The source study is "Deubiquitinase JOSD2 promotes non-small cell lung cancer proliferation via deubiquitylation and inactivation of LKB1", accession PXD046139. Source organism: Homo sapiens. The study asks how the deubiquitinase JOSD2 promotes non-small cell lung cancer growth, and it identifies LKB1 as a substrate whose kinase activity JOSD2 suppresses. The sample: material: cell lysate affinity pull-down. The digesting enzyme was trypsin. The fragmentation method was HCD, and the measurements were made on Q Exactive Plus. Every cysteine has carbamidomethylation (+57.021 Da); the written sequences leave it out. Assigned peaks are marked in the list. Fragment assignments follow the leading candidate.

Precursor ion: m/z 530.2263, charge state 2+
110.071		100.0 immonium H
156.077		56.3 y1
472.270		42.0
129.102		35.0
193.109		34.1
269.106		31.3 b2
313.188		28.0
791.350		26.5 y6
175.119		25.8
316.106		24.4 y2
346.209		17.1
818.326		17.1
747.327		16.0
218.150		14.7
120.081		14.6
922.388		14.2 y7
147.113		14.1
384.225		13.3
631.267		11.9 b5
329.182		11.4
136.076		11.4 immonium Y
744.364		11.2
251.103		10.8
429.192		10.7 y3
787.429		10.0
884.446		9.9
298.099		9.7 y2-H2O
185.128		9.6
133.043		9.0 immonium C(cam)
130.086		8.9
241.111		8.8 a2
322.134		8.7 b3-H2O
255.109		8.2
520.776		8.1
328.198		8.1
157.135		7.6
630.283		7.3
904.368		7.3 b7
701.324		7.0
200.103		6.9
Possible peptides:
* HMAYQLCH	99%
Mods: only the fixed ones
Molecular formula: C45H66N14O12S2
Calculated mass: 1058.4426 Da
Precursor mass error: -4.3 ppm
Explained intensity: 45%
Species: Homo sapiens
Precursor neutral mass: 1058.438 Da
Peptide ends: one end was not made by the enzyme
Order not fixed by the main ion series: A3-Q5